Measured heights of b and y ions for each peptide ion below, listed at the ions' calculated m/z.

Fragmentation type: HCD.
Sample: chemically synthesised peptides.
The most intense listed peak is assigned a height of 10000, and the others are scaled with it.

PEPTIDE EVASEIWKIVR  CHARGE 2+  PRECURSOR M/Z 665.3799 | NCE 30
<peaks>
175.119(2722) y1
229.118(4658) b2
274.187(1589) y2
300.155(526) b3
387.187(452) b4
387.271(2488) y3
407.769(566) y6(2+)
472.290(1011) y7(2+)
515.366(2800) y4
515.806(3662) y8(2+)
516.230(1066) b5
551.324(9380) y9(2+)
600.859(2275) y10(2+)
701.446(8599) y5
814.530(4397) y6
943.572(2976) y7
1030.604(5762) y8
1056.572(378) b9
1101.641(10000) y9
</peaks>

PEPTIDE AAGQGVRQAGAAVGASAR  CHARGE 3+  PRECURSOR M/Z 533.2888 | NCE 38
<peaks>
143.081(2250) b2
175.119(1672) y1
200.103(806) b3
246.156(236) y2
280.661(234) y6(2+)
320.680(62) b7(2+)
328.162(214) b4
333.188(583) y3
384.709(334) b8(2+)
404.225(1085) y4
420.228(238) b9(2+)
448.738(923) b10(2+)
461.247(10000) y5
484.251(615) b6
484.257(615) b11(2+)
519.776(102) b12(2+)
557.807(952) y12(2+)
560.315(3376) y6
569.310(441) b13(2+)
607.342(718) y13(2+)
631.352(2051) y7
633.339(97) b15(2+)
635.852(5146) y14(2+)
640.353(722) b7
699.882(1456) y15(2+)
702.389(660) y8
728.392(7295) y16(2+)
759.411(1382) y9
763.911(1385) y17(2+)
768.411(509) b8
830.448(584) y10
839.448(279) b9
896.470(1252) b10
958.506(300) y11
967.507(954) b11
1038.544(1081) b12
</peaks>

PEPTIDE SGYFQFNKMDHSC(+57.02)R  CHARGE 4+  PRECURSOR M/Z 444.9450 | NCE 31
<peaks>
145.061(3799) b2
175.119(3132) y1
280.124(2479) y4(2+)
308.124(986) b3
335.150(955) y2
337.637(407) y5(2+)
403.158(574) y6(2+)
422.182(4214) y3
467.205(2389) y7(2+)
490.552(3789) y11(3+)
524.227(3872) y8(2+)
544.906(1385) y12(3+)
559.241(5801) y4
597.761(10000) y9(2+)
661.790(3208) y10(2+)
674.267(4006) y5
735.324(5220) y11(2+)
805.308(4368) y6
933.403(1039) y7
1047.446(505) y8
</peaks>

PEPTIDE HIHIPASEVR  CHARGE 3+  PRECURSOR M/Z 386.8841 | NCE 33
<peaks>
175.119(3757) y1
194.608(786) b3(2+)
251.150(4070) b2
274.187(3826) y2
299.677(352) b5(2+)
329.680(5957) y6(2+)
388.209(5356) b3
403.230(522) y3
490.262(6860) y4
501.293(1936) b4
561.299(8130) y5
658.352(10000) y6
</peaks>